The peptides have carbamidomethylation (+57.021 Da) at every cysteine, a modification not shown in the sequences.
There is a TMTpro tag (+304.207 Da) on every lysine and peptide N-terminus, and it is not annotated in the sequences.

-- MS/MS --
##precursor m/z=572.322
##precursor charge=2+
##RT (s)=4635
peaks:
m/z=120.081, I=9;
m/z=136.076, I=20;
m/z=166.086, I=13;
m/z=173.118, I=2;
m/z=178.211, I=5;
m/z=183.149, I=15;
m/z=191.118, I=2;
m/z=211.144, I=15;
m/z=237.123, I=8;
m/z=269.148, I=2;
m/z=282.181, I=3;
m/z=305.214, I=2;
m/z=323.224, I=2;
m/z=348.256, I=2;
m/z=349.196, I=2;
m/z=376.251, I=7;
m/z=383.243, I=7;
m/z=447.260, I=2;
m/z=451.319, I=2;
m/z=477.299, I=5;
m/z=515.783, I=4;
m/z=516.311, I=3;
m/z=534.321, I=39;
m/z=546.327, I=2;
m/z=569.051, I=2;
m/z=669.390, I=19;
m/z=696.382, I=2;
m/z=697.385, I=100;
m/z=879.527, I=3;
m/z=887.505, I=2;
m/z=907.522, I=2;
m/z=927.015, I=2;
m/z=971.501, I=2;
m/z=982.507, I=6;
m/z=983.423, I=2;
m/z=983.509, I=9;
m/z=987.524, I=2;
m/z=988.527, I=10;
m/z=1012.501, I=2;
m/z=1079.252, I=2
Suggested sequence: ATGYPLAF (confidence 99%)
Calculated monoisotopic mass: 1142.6297 Da | Matched intensity: 79% | Protein match: Carbamoyl-phosphate synthase [ammonia], mitochondrial (Cps1, Q8C196) | Residues: 729-736 | Protein's organism: Mus musculus | Stretches of unproven order: P5-L6
Peaks accounted for:
120.08: imm(F)
136.08: imm(Y)
166.09: y1
183.15: internal PL-CO
211.14: internal PL
237.12: y2
282.18: internal PLA
305.21: whole tag
348.26: a1
376.25: b1
447.26: y4
477.30: b2
516.31: b3-H2O
534.32: b3
669.39: a4
697.39: b4
879.53: a6
907.52: b6

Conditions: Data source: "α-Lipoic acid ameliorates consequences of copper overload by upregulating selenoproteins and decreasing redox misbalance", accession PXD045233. Sample species: Mus musculus. Recorded for this sample: strain: 3T3-L1; material: preadipocytes; method: TMTpro labelling, no fractionation. Enzymatic digestion was performed using trypsin. Fragmentation was carried out by HCD.